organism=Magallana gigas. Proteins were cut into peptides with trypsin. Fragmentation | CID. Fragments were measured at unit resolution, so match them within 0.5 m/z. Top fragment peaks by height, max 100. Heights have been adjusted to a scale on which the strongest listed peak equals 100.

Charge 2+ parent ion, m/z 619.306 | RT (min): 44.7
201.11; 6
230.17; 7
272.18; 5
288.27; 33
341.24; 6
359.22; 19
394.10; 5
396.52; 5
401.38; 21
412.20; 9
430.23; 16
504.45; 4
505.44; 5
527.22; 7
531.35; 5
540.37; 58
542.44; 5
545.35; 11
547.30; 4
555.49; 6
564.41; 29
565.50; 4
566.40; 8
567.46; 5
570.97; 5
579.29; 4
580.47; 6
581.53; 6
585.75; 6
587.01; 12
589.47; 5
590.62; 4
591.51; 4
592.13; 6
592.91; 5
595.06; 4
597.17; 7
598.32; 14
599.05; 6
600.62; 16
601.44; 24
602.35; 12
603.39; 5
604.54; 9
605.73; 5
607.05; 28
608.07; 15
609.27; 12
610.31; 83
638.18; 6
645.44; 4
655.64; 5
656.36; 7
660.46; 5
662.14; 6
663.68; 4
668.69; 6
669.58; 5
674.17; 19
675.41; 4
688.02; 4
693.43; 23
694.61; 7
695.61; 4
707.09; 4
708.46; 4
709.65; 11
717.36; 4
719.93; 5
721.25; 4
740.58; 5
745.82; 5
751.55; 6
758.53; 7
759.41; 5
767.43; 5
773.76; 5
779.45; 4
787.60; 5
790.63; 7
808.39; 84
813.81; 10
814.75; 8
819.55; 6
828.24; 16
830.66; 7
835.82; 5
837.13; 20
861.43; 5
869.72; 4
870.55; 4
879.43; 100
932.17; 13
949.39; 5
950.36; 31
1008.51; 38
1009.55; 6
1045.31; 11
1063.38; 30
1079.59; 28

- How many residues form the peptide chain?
  Residue count: 11.

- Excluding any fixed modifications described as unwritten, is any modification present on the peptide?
  No, none.

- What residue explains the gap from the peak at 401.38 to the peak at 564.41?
  For a gap of 163.03, the match is tyrosine (Y), with residue mass 163.06.

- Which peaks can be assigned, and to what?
  288.27 [y2]; 401.38 [y3]; 564.41 [y4]; 693.43 [y5]; 808.39 [y6]; 879.43 [y7]; 1008.51 [y8]; 1079.59 [y9]; 540.37 [y9++]; 230.17 [b3]; 359.22 [b4]; 430.23 [b5]; 545.35 [b6]; 674.17 [b7]; 837.13 [b8]; 950.36 [b9]; 1063.38 [b10]; 547.30 [y4-NH3]; 861.43 [y7-H2O]; 341.24 [b4-H2O]; 412.20 [b5-H2O]; 527.22 [b6-H2O]; 656.36 [b7-H2O]; 610.31 [precursor-H2O++]; 565.50 [y4 13C]; 694.61 [y5 13C]; 1009.55 [y8 13C]

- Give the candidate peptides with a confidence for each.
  {"SAAEADEYLLR": "almost certain"}

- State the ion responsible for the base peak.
  The identity of the m/z 879.43 peak is y7: the last 7 residues (ADEYLLR), charge 1+.

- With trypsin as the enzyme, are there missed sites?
  None present.